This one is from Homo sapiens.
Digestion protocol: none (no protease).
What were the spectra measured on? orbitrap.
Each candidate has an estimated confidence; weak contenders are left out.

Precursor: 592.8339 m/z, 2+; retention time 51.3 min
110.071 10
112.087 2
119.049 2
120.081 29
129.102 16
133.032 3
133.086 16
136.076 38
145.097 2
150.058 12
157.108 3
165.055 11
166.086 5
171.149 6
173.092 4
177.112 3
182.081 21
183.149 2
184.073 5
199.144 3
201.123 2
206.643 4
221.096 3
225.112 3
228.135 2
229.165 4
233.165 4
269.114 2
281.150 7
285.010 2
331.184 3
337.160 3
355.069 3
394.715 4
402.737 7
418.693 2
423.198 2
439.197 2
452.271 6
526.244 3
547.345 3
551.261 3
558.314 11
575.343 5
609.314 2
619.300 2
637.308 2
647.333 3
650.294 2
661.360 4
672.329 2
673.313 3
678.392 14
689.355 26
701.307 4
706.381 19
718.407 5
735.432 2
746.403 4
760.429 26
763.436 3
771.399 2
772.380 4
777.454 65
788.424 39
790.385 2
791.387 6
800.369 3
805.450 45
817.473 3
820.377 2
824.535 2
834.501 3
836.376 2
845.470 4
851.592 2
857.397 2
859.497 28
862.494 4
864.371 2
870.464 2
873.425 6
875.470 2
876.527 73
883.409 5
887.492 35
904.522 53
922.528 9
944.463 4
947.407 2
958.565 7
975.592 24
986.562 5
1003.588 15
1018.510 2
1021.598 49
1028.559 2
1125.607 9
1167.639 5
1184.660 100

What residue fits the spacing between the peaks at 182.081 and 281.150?
The spacing of 99.069 matches valine (V), whose residue mass is 99.068.

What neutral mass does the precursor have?
By the relation M = (m/z − 1.00728) × 2, M is 1183.653 Da.

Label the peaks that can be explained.
1184.660	prec
876.527	a7
777.454	a6
904.522	b7
805.450	b6
788.424	b6-17
136.076	imm(Y)
887.492	b7-17
689.355	b5-17
975.592	a8
182.081	y1
706.381	b5
1003.588	b8
558.314	b4-17
281.150	y2
986.562	b8-17
575.343	b4
394.715	b6-17^2+
547.345	a4
1028.559	y8
112.087	imm(R-17)

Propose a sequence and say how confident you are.
RVRYMVVVY
Confidence: 99%
Alternative assignments: none

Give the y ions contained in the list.
y1, y2 and y8.

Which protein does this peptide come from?
Protein phosphatase Slingshot homolog 1 (SSH1, Q8WYL5), residues 104 to 112.

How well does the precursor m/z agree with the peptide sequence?
From the calculated m/z, 592.8341, an error of -0.3 ppm follows.